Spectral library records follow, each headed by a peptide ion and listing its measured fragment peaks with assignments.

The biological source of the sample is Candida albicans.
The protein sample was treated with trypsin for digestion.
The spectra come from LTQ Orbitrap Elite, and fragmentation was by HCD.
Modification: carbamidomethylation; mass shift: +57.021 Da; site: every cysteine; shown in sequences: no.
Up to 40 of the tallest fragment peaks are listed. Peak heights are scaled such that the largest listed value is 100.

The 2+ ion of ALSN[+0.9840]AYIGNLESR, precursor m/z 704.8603
Mz=675.346 rel=100 ion=y6
Mz=157.135 rel=94 ion=a2
Mz=951.495 rel=80 ion=y8
Mz=788.431 rel=62 ion=y7
Mz=185.130 rel=52 ion=b2
Mz=1224.591 rel=39 ion=y11
Mz=136.077 rel=28 ion=immonium Y
Mz=262.152 rel=27 ion=y2
Mz=1022.532 rel=24 ion=y9
Mz=1137.561 rel=23 ion=y10
Mz=274.104 rel=19 ion=internal-SN[+0.9840]A
Mz=159.078 rel=12 ion=internal-N[+0.9840]A-CO
Mz=203.068 rel=12 ion=internal-SN[+0.9840]
Mz=175.120 rel=11 ion=y1
Mz=249.161 rel=11
Mz=409.174 rel=11
Mz=618.323 rel=10 ion=y5
Mz=246.110 rel=9
Mz=272.161 rel=8 ion=b3
Mz=120.082 rel=8
Mz=350.136 rel=8 ion=internal-N[+0.9840]AY
Mz=256.093 rel=8 ion=internal-SN[+0.9840]A-H2O
Mz=504.285 rel=8 ion=y4
Mz=419.158 rel=8
Mz=437.170 rel=7 ion=internal-SN[+0.9840]AY
Mz=522.257 rel=7
Mz=201.125 rel=7 ion=internal-LS
Mz=391.197 rel=6 ion=y3
Mz=141.067 rel=6
Mz=391.162 rel=6
Mz=129.103 rel=6
Mz=1206.583 rel=6 ion=y11-H2O
Mz=228.099 rel=6
Mz=183.151 rel=6
Mz=244.166 rel=5 ion=a3
Mz=212.104 rel=5
Mz=187.072 rel=5 ion=internal-N[+0.9840]A
Mz=440.217 rel=5 ion=b5-H2O
Mz=369.178 rel=5 ion=b4-H2O
Mz=658.322 rel=5 ion=y6-NH3
Estimated confidence: 99%

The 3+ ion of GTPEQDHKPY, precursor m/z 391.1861
Mz=279.136 rel=100 ion=y2
Mz=131.082 rel=73 ion=a2
Mz=149.024 rel=67
Mz=110.072 rel=54 ion=immonium H
Mz=113.072 rel=51
Mz=129.103 rel=44
Mz=136.077 rel=41 ion=immonium Y
Mz=159.077 rel=38 ion=b2
Mz=266.163 rel=38 ion=internal-HK
Mz=199.109 rel=33 ion=internal-TP
Mz=187.145 rel=23
Mz=227.104 rel=22 ion=internal-PE
Mz=338.496 rel=21 ion=y8+++
Mz=507.242 rel=20 ion=y8++
Mz=735.347 rel=19 ion=internal-PEQDHK
Mz=449.710 rel=16 ion=y7-H2O++
Mz=470.191 rel=15 ion=internal-PEQD
Mz=253.095 rel=14 ion=internal-DH
Mz=638.293 rel=14
Mz=572.310 rel=13
Mz=147.114 rel=12
Mz=620.284 rel=11
Mz=607.250 rel=11 ion=internal-PEQDH
Mz=407.231 rel=11 ion=y3
Mz=579.255 rel=11
Mz=368.176 rel=10
Mz=323.161 rel=9
Mz=167.035 rel=9
Mz=101.072 rel=9 ion=immonium Q
Mz=757.366 rel=9
Mz=381.196 rel=8
Mz=182.082 rel=8 ion=y1
Mz=130.087 rel=8
Mz=355.164 rel=8 ion=internal-PEQ
Mz=458.713 rel=7 ion=y7++
Mz=509.251 rel=7 ion=internal-QDHK
Mz=385.186 rel=7 ion=parent-H2O+++
Mz=491.241 rel=6
Mz=115.088 rel=6
Mz=464.192 rel=6
Estimated confidence: 99%